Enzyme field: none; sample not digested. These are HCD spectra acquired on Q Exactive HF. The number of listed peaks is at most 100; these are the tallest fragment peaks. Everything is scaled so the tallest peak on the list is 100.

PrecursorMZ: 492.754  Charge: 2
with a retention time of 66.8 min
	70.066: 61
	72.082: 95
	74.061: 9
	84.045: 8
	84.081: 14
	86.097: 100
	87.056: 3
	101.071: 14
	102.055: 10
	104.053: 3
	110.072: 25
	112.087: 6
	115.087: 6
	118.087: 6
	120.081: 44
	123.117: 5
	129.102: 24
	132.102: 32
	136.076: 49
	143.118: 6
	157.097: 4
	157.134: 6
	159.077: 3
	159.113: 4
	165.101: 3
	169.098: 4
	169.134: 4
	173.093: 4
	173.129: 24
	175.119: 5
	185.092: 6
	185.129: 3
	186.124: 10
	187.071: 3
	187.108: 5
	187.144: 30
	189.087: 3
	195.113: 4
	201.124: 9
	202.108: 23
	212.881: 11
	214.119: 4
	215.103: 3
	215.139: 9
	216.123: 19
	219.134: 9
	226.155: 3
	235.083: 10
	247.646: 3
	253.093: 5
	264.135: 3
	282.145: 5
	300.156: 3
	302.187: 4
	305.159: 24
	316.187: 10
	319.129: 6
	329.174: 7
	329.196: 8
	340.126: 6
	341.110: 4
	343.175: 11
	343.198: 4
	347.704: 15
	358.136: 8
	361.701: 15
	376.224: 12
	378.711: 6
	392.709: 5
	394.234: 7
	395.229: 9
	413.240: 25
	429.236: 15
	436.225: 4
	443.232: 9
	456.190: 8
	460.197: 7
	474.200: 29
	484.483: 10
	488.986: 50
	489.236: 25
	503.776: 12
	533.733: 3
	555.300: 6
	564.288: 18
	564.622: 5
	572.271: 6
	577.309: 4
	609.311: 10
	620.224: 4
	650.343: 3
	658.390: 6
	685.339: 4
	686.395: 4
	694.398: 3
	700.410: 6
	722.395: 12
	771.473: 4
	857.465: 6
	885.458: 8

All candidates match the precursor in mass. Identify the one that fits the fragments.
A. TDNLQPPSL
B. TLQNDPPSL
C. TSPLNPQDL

B - TLQNDPPSL. Matched b and y ions by option: 5 for A, 7 for B and 2 for C.

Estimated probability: 99%
Ion assignments: {"132.102": "y1", "219.134": "y2", "316.187": "y3", "413.240": "y4", "215.139": "b2", "343.198": "b3", "572.271": "b5", "201.124": "y2-18", "395.229": "y4-18", "74.061": "a1", "187.144": "a2", "264.135": "internal-PPS-18", "282.145": "internal-PPS", "358.136": "internal-QND", "70.066": "Imm-P", "84.045": "Imm-Q-17", "86.097": "Imm-L/I", "87.056": "Imm-N", "101.071": "Imm-Q"}